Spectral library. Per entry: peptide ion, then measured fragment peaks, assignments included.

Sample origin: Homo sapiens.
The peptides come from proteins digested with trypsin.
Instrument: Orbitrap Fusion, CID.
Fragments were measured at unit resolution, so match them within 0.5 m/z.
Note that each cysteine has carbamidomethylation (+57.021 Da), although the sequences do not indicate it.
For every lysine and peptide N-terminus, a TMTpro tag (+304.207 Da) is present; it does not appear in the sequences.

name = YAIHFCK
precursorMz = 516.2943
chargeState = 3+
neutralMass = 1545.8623
m/e | intensity | Annotation
306.21 | 5 | 
308.08 | 4 | 
336.21 | 8 | 
379.61 | 17 | 
380.31 | 6 | 
381.37 | 7 | 
388.22 | 6 | 
395.29 | 100 | b4^2
442.05 | 4 | 
448.33 | 39 | y4^2
451.34 | 39 | y1
452.29 | 7 | y1 13C
454.87 | 6 | 
468.10 | 4 | 
468.93 | 29 | b5^2
480.08 | 4 | 
481.00 | 7 | 
483.48 | 6 | 
486.04 | 6 | 
487.57 | 6 | 
494.50 | 58 | 
495.36 | 17 | 
497.60 | 4 | 
498.37 | 4 | 
499.14 | 4 | 
500.07 | 8 | 
501.08 | 5 | 
503.49 | 6 | 
504.66 | 10 | y5^2
505.46 | 8 | 
506.51 | 5 | 
507.42 | 20 | 
508.05 | 9 | 
510.21 | 13 | 
534.96 | 5 | 
539.31 | 12 | b2
540.38 | 5 | 
548.10 | 4 | 
548.78 | 13 | b6^2
549.38 | 6 | 
558.02 | 11 | 
598.25 | 4 | 
599.22 | 6 | 
605.83 | 5 | 
610.42 | 5 | 
611.37 | 59 | y2
612.42 | 11 | y2 13C
634.90 | 6 | 
651.48 | 6 | 
652.40 | 65 | b3
653.35 | 21 | b3 13C
658.60 | 5 | 
659.48 | 6 | 
687.79 | 4 | 
694.16 | 30 | 
695.07 | 49 | 
696.11 | 80 | 
697.02 | 49 | 
709.49 | 7 | 
710.50 | 6 | 
758.38 | 47 | y3
759.37 | 16 | y3 13C
789.46 | 15 | b4
790.40 | 6 | b4 13C
//
Conf.: confident